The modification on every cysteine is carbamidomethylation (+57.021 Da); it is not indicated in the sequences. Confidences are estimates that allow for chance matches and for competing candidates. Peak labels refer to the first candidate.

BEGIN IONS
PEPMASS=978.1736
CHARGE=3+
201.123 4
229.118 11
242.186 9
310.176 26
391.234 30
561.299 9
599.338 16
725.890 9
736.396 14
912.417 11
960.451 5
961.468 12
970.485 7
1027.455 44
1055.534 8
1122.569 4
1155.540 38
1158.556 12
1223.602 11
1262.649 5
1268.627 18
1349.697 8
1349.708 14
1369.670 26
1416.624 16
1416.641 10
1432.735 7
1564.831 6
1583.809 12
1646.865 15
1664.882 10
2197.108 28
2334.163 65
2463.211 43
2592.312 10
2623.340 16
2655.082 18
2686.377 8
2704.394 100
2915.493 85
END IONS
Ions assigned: 201.123 a2; 229.118 b2; 242.186 internal IK; 310.176 y2; 391.234 y3-H2O; 561.299 b10^2+; 599.338 b5; 725.890 b13^2+; 736.396 b6; 912.417 y7; 970.485 y16^2+; 1027.455 y8; 1055.534 y18^2+; 1155.540 y9; 1223.602 y21-NH3^2+; 1262.649 b22^2+; 1268.627 y10; 1349.708 b12; 1369.670 y11; 1432.735 b13-H2O; 1583.809 y13; 1646.865 b15-H2O; 1664.882 b15; 2197.108 y19; 2334.163 y20; 2463.211 y21; 2623.340 b23; 2686.377 y23-H2O; 2704.394 y23
Candidate: LDIKEHSGLQLDTLTLKDTNCQVYK
Reliability: confident
Modified residues: only the fixed ones | Mass error: -0.8 ppm | Backbone bonds with an ion: 16 of 24 | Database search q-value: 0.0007 | Species: Nematostella vectensis | Observed mass: 2931.499 Da | Stretches of unproven order: L1-D2, I3-K4, G8-L9, L11-D12, T19-Q22, Y24-K25

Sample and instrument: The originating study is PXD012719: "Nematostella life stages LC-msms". The sample derives from Nematostella vectensis. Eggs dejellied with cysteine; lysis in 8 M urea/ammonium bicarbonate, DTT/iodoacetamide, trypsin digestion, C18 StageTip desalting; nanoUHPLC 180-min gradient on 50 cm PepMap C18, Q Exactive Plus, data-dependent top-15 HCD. The proteins had been digested by trypsin. Fragment m/z values are singly charged equivalents where a charge could be assigned, and as recorded otherwise.